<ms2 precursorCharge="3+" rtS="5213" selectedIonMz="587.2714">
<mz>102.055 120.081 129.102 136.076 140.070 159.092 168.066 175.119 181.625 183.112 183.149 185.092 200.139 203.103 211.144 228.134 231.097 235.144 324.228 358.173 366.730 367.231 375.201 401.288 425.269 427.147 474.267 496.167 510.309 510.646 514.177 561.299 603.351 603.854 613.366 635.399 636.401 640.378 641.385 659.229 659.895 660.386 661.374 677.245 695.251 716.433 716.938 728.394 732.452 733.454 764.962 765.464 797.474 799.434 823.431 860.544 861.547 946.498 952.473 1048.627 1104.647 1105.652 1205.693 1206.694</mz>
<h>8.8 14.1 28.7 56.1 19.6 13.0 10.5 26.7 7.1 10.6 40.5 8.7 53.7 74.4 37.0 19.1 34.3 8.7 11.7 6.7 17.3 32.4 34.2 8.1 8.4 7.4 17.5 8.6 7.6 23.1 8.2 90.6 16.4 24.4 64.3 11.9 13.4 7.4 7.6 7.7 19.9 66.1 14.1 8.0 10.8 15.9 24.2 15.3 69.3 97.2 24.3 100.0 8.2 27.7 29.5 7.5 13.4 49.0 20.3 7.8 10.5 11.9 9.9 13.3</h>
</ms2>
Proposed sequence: EEADSYIEYVSVAER, 0.99
Mods: none
Molecular formula: C76H114N18O30
Calculated monoisotopic mass: 1758.7948 Da
Mass error: -1.4 ppm
Bond coverage: 7 of 14
Protein match: DEAD-box ATP-dependent RNA helicase 35 (RH35, Q9LU46)
Position in protein: 6-20
Precursor neutral mass: 1758.792 Da
Peptide ends: one end was not made by the enzyme
Residues whose order the peaks leave open: E1-Y6, Y9-V10, A13-E14
Fragment annotation: y1 = 175.119, y3 = 375.201, y4 = 474.267, y5 = 561.299, y7 = 823.431, y8 = 952.473, b6 = 695.251, y3-NH3 = 358.173, b4-H2O = 427.147, b5-H2O = 514.177, b6-H2O = 677.245, a1 = 102.055, a2 = 231.097, Y immonium = 136.076

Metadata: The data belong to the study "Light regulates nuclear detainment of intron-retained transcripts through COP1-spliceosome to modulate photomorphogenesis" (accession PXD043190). The sample derives from Arabidopsis thaliana. The sample: genotype: DCS2 overexpression (YFP tag); treatment: immunoprecipitation bait DCS2 (YFP tag). Protease: trypsin. Data were collected with HCD fragmentation on Orbitrap Fusion.